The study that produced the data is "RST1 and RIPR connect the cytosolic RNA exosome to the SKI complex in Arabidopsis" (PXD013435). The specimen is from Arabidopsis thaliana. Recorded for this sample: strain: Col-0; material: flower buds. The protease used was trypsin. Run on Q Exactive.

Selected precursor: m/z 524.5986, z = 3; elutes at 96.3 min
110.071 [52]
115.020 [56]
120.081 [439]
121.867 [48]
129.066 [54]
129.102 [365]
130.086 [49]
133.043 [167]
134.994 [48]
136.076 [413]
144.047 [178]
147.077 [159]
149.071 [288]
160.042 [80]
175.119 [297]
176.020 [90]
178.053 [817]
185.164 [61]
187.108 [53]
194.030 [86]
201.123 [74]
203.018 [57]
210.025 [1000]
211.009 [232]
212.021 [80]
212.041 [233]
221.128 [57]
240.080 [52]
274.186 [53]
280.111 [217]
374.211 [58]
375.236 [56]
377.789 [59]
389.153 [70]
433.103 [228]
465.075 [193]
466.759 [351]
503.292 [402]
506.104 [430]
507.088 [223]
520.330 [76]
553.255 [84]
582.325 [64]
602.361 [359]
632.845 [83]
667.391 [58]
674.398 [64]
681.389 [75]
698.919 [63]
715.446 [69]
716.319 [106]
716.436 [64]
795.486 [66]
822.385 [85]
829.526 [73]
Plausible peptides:
1. C[Carbamidomethyl]FTTNH[Oxidation]KFFVVR - 0.70
Observed mass: 1570.774 Da
Labelled peaks:
mz,ion
120.08,F immonium
503.29,y4-NH3
175.12,y1
280.11,a2
133.04,a1
632.85,y10++
520.33,y4
389.15,b6++
795.49,y6
582.33,y9++
667.39,y5
274.19,y2
110.07,H immonium